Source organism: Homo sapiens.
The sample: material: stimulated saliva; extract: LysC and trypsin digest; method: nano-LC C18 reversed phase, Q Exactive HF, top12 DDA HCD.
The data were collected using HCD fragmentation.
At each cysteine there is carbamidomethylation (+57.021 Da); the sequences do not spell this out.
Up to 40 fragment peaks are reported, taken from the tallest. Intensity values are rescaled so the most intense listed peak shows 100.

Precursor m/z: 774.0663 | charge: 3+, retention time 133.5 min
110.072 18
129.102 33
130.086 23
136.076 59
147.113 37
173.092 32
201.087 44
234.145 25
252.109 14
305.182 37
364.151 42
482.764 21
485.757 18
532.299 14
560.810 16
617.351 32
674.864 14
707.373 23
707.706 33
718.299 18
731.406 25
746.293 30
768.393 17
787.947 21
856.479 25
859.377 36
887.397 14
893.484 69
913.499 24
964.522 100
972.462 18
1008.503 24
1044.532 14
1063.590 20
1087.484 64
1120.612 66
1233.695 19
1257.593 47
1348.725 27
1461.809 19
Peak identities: 964.522 is y9 | 893.484 is y8 | 1120.612 is y11 | 1087.484 is b9 | 136.076 is Imm-Y | 1257.593 is b11 | 201.087 is b2 | 364.151 is b3 | 305.182 is y3 | 147.113 is y1 | 859.377 is b7 | 129.102 is y1-H2O | 707.706 is y19+++ isotope | 173.092 is a2 | 617.351 is y12++ | 746.293 is b6 | 1348.725 is y13 | 856.479 is y16++ | 234.145 is y2 | 731.406 is y14++ | 1008.503 is b18++ | 913.499 is y17++ | 130.086 is y1-NH3 | 707.373 is y19+++ | 787.947 is y15++ | 482.764 is y9++ | 1063.590 is y10 | 1233.695 is y12 | 1461.809 is y14 | 718.299 is a6 | 972.462 is b8 | 110.072 is Imm-H | 768.393 is p-NH3+++ | 560.810 is y11++ | 674.864 is y13++ | 532.299 is y10++ | 252.109 is internal-NH
Leading candidate: AEYMNHLIDIGVAGFRIDASK
Probability correct: 50%
Other candidates: AEYMNHLIDIGVAGFRLDASK [50%]
Leucine and isoleucine cannot be told apart here.